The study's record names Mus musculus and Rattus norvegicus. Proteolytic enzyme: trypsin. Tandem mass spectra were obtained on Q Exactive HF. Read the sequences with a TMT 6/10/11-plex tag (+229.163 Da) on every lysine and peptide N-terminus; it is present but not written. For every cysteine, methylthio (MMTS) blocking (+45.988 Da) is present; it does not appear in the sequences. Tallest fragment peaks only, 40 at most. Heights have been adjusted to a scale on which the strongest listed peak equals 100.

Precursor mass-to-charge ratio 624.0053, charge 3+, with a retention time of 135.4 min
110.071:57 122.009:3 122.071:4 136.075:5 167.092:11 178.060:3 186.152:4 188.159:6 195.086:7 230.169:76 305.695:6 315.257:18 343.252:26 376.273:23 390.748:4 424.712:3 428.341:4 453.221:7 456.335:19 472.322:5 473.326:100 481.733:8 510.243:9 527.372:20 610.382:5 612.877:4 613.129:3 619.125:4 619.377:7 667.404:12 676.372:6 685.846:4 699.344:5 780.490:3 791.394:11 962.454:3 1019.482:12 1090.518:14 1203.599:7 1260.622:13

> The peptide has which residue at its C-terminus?
Lysine, symbol K.

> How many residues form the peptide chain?
It contains 15 residues.

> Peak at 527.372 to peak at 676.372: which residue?
The residue matching the gap of 149.000 is cysteine (C) with methylthio (MMTS) blocking, residue mass 148.997.

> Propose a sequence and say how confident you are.
IIACDGGGGALGHPK
Conf.: 99%

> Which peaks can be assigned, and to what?
m/z 110.071: imm H
m/z 167.092: int GH-CO
m/z 195.086: int GH
m/z 230.169: intact tag
m/z 305.695: y3++
m/z 315.257: a1
m/z 343.252: b1
m/z 376.273: y1
m/z 390.748: y5++
m/z 428.341: a2
m/z 456.335: b2
m/z 473.326: y2
m/z 527.372: b3
m/z 610.382: y3
m/z 667.404: y4
m/z 676.372: b4
m/z 699.344: b13++
m/z 780.490: y5
m/z 791.394: b5
m/z 962.454: b8
m/z 1019.482: b9
m/z 1090.518: b10
m/z 1203.599: b11
m/z 1260.622: b12

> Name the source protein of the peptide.
NADH dehydrogenase [ubiquinone] iron-sulfur protein 6, mitochondrial (Ndufs6, P52503, Mus musculus), residues 76 to 90 (not unique: other genes encoding it, 2).

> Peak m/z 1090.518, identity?
That peak, m/z 1090.518, is b10: the first 10 residues (IIACDGGGGA), charge 1+.

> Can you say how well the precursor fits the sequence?
The theoretical value, m/z 624.0075, yields a relative error of -3.5 ppm.

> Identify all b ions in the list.
b1, b2, b3, b4, b5, b8, b9, b10, b11, b12 and b13.